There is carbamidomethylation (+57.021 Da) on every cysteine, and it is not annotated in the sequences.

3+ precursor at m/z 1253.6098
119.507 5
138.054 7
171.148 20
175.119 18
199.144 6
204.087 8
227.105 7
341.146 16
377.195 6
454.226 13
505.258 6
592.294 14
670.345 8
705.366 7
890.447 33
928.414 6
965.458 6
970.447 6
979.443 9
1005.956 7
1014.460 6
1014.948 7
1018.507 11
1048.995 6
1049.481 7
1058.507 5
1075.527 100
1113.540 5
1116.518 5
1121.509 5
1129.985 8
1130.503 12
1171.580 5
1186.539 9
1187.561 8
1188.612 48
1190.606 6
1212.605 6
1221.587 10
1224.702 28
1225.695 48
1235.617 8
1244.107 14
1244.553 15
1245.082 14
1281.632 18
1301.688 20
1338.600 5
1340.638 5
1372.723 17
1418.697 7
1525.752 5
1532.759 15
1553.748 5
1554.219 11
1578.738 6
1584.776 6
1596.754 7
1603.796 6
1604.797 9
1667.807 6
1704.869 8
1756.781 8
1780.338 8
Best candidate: VVPENLGLQEGTHELCYNTACALIGQGQLSQAMR as its M+1 isotope (prob. 0.85)
PTMs: only the fixed ones
Protein match: Signal recognition particle subunit SRP72 (SRP72, E1BB38)
Protein positions: 164-197
Taxon: Bos taurus
Measured neutral mass: 3757.808 Da (M+1 peak)
Peaks accounted for:
* 171.148 = a2+
* 175.119 = y1+
* 199.144 = b2+
* 341.146 = int. PEN
* 377.195 = y3+
* 454.226 = int. PENL
* 505.258 = y4+
* 592.294 = y5+
* 705.366 = y6+
* 890.447 = y8+
* 970.447 = b17++
* 1018.507 = y9+
* 1058.507 = y10-NH3+
* 1075.527 = y10+
* 1113.540 = b20++
* 1171.580 = y11-NH3+
* 1188.612 = y11+
* 1301.688 = y12+
* 1372.723 = y13+
* 1532.759 = y14+
* 1553.748 = y28++
* 1603.796 = y15+
* 1604.797 = y15+ 13C
* 1704.869 = y16+
* 1780.338 = y32++

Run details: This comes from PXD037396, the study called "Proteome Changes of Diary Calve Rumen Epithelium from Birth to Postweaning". The sample comes from Bos taurus. Experimental condition: strain: Holstein; material: rumen epithelium. Digest: trypsin. Fragmentation by HCD; spectra measured on Q Exactive HF.